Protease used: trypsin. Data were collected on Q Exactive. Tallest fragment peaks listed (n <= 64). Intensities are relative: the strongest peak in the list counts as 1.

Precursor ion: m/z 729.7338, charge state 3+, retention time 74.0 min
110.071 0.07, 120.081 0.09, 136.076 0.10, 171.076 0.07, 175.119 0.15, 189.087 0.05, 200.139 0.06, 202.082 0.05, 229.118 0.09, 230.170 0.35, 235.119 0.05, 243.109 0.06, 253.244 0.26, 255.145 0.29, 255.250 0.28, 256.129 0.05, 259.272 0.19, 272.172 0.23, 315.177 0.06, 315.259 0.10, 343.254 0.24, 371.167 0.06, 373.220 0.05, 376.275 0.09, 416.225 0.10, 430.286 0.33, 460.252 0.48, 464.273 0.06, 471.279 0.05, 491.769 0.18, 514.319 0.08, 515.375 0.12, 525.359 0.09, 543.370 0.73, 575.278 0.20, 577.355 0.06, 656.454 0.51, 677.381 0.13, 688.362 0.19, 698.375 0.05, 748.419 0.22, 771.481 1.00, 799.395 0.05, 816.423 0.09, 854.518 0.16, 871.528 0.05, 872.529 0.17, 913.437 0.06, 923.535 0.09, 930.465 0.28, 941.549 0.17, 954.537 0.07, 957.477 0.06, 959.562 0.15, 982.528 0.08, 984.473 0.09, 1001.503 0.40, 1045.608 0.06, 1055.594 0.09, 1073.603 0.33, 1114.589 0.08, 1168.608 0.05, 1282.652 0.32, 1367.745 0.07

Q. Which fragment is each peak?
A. 175.12: y1 +R; 272.17: y2 +P; 373.22: y3 +T; 460.25: y4 +S; 575.28: y5 +D; 688.36: y6 +L; 816.42: y7 +Q; 930.47: y8 +N; 1001.50: y9 +A; 1114.59: y10 +I; 343.25: b1 +[TMT6plex]-I; 430.29: b2 +S; 543.37: b3 +L; 656.45: b4 +L; 771.48: b5 +D; 872.53: b6 +T; 959.56: b7 +S; 1073.60: b8 +N; 255.15: y2-17; 799.40: y7-17; 913.44: y8-17; 984.47: y9-17; 525.36: b3-18; 854.52: b6-18; 941.55: b7-18; 1055.59: b8-18; 315.26: a1; 515.38: a3; 1045.61: a8; 171.08: internal-TS-18; 189.09: internal-TS; 202.08: internal-SN; 229.12: internal-LD; 243.11: internal-NQ; 230.17: intact tag

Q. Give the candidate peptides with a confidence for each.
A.
1. [TMT6plex]-ISLLDTSNIANQLDSTPR | 99%

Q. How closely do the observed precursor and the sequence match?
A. The error is +2.3 ppm relative to the theoretical m/z of 729.7321.

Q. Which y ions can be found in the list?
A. y1, y2, y3, y4, y5, y6, y7, y8, y9 and y10.

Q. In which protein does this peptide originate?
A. Legumin J (LEGJ, P05692, Pisum sativum), residues 166 to 183; it is shared, with other genes numbering 3.

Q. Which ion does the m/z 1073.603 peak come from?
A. The signal at m/z 1073.603 corresponds to b8, namely the first 8 residues (ISLLDTSN), charge 1+.